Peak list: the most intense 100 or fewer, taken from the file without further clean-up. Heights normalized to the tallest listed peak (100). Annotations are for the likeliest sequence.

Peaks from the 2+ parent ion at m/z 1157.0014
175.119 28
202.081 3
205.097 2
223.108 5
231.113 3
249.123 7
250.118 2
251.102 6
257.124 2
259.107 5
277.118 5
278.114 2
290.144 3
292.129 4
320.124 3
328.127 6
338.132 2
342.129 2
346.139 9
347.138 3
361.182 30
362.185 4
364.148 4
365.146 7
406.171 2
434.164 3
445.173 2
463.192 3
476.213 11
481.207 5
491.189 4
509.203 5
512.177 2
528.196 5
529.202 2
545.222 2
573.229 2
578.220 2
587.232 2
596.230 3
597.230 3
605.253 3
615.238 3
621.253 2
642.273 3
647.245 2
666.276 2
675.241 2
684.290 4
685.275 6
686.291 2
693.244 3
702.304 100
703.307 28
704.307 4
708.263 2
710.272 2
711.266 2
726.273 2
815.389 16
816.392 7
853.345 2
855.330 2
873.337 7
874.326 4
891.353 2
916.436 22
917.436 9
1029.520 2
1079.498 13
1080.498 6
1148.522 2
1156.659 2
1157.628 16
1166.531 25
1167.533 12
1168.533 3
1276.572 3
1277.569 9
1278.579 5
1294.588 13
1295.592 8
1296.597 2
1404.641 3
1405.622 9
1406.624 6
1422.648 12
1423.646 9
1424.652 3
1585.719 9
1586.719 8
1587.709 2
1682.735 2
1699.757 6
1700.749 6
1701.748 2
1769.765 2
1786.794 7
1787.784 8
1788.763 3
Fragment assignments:
y(1): 175.12
internal SN: 202.08
internal SY-CO: 223.11
a(2): 249.12
internal NY-CO: 250.12
internal SY: 251.10
internal QQ: 257.12
b(2)-H2O: 259.11
b(2): 277.12
internal NY: 278.11
y(2): 290.14
internal YQ: 292.13
internal SYS-H2O: 320.12
internal SYS: 338.13
internal PED: 342.13
b(3)-H2O: 346.14
y(3): 361.18
y(3) 13C: 362.19
b(3): 364.15
internal YSN: 365.15
internal NYQ: 406.17
y(4): 476.21
b(4)-H2O: 509.20
internal PEDAD: 528.20
internal PEDAD 13C: 529.20
b(5)-H2O: 596.23
y(5): 605.25
y(6)-H2O: 684.29
y(6)-NH3: 685.28
y(6): 702.30
y(6) 13C: 703.31
y(6) 13C2: 704.31
b(6)-H2O: 710.27
b(6)-NH3: 711.27
y(7): 815.39
y(7) 13C: 816.39
b(7)-H2O: 873.34
b(7)-NH3: 874.33
b(7): 891.35
y(8): 916.44
y(8) 13C: 917.44
y(9): 1079.50
y(9) 13C: 1080.50
y(10)-H2O: 1148.52
y(10): 1166.53
y(10) 13C: 1167.53
y(10) 13C2: 1168.53
y(11)-H2O: 1276.57
y(11)-NH3: 1277.57
y(11)-NH3 13C: 1278.58
y(11): 1294.59
y(11) 13C: 1295.59
y(11) 13C2: 1296.60
y(12)-H2O: 1404.64
y(12)-NH3: 1405.62
y(12)-NH3 13C: 1406.62
y(12): 1422.65
y(12) 13C: 1423.65
y(12) 13C2: 1424.65
y(13): 1585.72
y(13) 13C: 1586.72
y(13) 13C2: 1587.71
y(14)-NH3: 1682.74
y(14): 1699.76
y(14) 13C: 1700.75
y(14) 13C2: 1701.75
y(15)-NH3: 1769.77
y(15): 1786.79
y(15) 13C: 1787.78
Peptide: EFSYSNYQQSYTLPEDADR
Assignment confidence: firm
Mods: none; Chemical formula: C101H141N25O38; Precursor error: +0.6 ppm; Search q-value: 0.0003

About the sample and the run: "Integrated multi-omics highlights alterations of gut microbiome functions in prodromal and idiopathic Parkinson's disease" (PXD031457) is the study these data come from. Sample conditions: organism: human gut metagenome; material: feces. Enzymatic digestion was performed using trypsin. The data come from Q Exactive HF.